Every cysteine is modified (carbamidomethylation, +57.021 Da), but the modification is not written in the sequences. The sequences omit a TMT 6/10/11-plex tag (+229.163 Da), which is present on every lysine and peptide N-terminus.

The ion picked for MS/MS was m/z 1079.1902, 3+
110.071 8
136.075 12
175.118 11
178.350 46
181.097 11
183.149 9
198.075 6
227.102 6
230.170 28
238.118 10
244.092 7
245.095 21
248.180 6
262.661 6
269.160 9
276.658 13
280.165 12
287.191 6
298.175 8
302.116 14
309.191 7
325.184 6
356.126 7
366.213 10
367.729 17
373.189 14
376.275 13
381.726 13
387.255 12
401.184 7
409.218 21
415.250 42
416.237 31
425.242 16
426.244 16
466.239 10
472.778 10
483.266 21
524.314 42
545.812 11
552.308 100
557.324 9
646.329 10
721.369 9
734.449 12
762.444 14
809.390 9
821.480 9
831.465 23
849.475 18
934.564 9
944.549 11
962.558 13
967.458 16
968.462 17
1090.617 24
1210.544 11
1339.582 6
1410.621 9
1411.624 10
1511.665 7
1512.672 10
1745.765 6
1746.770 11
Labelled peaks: b3+ at 552.308; b2+ at 415.250; a3+ at 524.314; b6-H2O++ at 416.237; intact tag at 230.170; b8+ at 1090.617; b6-H2O+ at 831.465; y5+ at 483.266; y4-NH3+ at 409.218; PM(+15.99) internal at 245.095; b6+ at 849.475; y9+ 13C at 968.462; y4+ at 426.244; y9+ at 967.458; b6++ at 425.242; PM(+15.99)G internal at 302.116; b5+ at 762.444; b7+ at 962.558; b5++ at 381.726; b3++ at 276.658; PLS-H2O internal at 280.165; a2+ at 387.255; Y immonium at 136.075; a5+ at 734.449; b8++ at 545.812; y1+ at 175.118; y11+ at 1210.544; b7-H2O+ at 944.549; y16+ 13C at 1746.770; y13+ 13C at 1411.624; y5-NH3+ at 466.239; y6+ at 646.329; b7-H2O++ at 472.778; y14+ 13C at 1512.672; a7+ at 934.564; y7+ at 809.390; a6+ at 821.480; y13+ at 1410.621; PLS internal at 298.175; H immonium at 110.071; PM(+15.99)GV internal at 401.184; y14+ at 1511.665; EN internal at 244.092; y16+ at 1745.765; b4++ at 325.184; b1+ at 287.191; y12+ at 1339.582
Assignment: GQHPLSIQPM(+15.99)GVSFTAENEGTYYGPPGR 99%
Explained intensity: 79%; From protein: Ceruloplasmin (Cp, Q61147); Position in protein: 468-495; Observed mass: 3234.549 Da; Residues the ladder does not order: P9-V12, S13-F14, N18-E19, G20-T21, P25-G27

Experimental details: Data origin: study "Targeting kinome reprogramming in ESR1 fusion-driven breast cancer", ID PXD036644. Organisms in this study: Homo sapiens and Mus musculus. Recorded for this sample: material: patient-derived xenograft tumor; clinical group: ER-positive breast cancer; fraction: 04. The protein sample was treated with trypsin for digestion. Mass spectrometer: LTQ Orbitrap. Fragmentation method: HCD.